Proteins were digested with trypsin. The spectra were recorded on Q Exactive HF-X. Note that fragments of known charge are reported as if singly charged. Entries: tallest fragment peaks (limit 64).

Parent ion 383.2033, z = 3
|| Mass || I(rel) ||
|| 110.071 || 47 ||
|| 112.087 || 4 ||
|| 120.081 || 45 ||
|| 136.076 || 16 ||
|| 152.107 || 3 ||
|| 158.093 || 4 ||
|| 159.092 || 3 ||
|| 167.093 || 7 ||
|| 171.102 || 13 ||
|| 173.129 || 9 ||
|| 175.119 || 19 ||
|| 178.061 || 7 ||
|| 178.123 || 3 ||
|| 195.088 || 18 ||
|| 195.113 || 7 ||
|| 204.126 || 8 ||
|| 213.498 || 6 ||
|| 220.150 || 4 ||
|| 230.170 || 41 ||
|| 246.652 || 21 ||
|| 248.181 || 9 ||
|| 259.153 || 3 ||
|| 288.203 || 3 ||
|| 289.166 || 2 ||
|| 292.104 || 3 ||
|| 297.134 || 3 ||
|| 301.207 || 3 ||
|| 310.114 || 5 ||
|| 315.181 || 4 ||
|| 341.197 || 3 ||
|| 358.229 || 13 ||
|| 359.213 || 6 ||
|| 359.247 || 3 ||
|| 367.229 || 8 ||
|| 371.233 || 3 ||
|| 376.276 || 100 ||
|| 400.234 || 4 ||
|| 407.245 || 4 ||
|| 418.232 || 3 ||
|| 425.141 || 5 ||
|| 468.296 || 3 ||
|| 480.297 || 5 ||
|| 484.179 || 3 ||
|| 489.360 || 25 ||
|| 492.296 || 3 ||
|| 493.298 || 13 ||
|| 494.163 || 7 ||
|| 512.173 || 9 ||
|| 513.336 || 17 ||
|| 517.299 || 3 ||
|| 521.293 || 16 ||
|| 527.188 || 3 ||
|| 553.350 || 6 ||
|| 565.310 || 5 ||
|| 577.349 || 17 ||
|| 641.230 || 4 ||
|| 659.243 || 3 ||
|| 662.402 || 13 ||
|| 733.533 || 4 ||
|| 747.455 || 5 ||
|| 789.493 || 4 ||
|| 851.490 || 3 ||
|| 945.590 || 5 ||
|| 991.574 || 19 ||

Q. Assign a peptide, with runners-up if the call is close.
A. GHDDSFLK(tmt) (prob. 0.99)

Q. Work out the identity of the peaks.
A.
ion	m/z
y1	376.276
H immonium	110.071
F immonium	120.081
intact tag	230.170
y2	489.360
b2	195.088
b5	512.173
b5-H2O	494.163
a2	167.093
b4	425.141
b3	310.114
b6-H2O	641.230
b3-H2O	292.104
b6	659.243
y1-NH3	359.247
a5	484.179